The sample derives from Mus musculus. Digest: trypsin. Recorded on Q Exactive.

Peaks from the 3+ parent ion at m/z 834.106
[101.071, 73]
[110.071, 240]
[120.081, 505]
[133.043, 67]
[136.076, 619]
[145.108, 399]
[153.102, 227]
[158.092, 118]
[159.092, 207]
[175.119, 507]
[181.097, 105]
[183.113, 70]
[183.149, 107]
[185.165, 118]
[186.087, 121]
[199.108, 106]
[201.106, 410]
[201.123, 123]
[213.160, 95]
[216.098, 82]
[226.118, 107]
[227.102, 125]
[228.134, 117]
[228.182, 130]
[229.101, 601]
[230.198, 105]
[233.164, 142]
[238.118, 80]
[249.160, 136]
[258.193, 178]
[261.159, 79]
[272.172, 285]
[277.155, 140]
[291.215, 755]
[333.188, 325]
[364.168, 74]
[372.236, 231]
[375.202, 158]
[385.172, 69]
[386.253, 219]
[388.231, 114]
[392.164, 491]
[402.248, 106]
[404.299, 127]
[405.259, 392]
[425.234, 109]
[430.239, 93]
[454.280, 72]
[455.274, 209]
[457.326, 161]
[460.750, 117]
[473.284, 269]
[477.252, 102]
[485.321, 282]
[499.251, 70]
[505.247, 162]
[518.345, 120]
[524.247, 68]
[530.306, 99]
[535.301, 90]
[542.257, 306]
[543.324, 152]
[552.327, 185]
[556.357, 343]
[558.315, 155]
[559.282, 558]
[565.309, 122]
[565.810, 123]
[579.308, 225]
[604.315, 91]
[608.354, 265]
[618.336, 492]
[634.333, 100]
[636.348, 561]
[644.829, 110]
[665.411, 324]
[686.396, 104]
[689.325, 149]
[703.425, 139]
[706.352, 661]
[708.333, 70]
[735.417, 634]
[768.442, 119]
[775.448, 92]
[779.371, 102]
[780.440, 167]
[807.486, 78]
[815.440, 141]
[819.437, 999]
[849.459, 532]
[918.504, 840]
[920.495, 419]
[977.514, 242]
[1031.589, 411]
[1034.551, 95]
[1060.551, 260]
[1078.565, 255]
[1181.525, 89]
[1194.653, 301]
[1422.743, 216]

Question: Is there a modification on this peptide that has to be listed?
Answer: Yes (an iTRAQ 4-plex tag on the N-terminus).

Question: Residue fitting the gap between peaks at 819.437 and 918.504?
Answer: The difference is 99.067, which corresponds to valine (V), residue mass 99.068.

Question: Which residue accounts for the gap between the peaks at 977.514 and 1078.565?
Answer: The gap amounts to 101.051; the matching residue is threonine (T) at residue mass 101.048.

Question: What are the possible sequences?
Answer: (+144.10)-LQSYVNAGTPMYLVIFPEGTR
Match probability: 99%
Competing matches: n/a

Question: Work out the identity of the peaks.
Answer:
| m/z | ion |
|---|---|
| 101.071 | Imm-Q |
| 120.081 | Imm-F |
| 136.076 | Imm-Y |
| 145.108 | intact tag |
| 158.092 | y1-17 |
| 175.119 | y1 |
| 181.097 | int TP-18 |
| 185.165 | int LV-28 |
| 186.087 | int NA |
| 199.108 | int TP |
| 201.106 | int PM-28 |
| 213.160 | int LV |
| 216.098 | int QS |
| 227.102 | int PE |
| 229.101 | int PM |
| 230.198 | a1 |
| 233.164 | int IF-28 |
| 249.160 | int YL-28 |
| 258.193 | b1 |
| 261.159 | int IF |
| 277.155 | int YL |
| 333.188 | y3 |
| 385.172 | int PEGT |
| 386.253 | b2 |
| 392.164 | int PMY |
| 455.274 | b3-18 |
| 473.284 | b3 |
| 505.247 | int PMYL |
| 542.257 | y5-17 |
| 559.282 | y5 |
| 604.315 | int PMYLV |
| 608.354 | a4 |
| 618.336 | b4-18 |
| 636.348 | b4 |
| 689.325 | y6-17 |
| 706.352 | y6 |
| 735.417 | b5 |
| 819.437 | y7 |
| 849.459 | b6 |
| 918.504 | y8 |
| 920.495 | b7 |
| 977.514 | b8 |
| 1031.589 | y9 |
| 1060.551 | b9-18 |
| 1078.565 | b9 |
| 1194.653 | y10 |
| 1422.743 | y12 |

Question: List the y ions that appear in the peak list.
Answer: y1, y3, y5, y6, y7, y8, y9, y10 and y12.

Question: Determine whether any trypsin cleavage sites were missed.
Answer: Zero missed sites.

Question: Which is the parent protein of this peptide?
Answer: 1-acyl-sn-glycerol-3-phosphate acyltransferase epsilon (Agpat5, Q9D1E8), residues 156 to 176.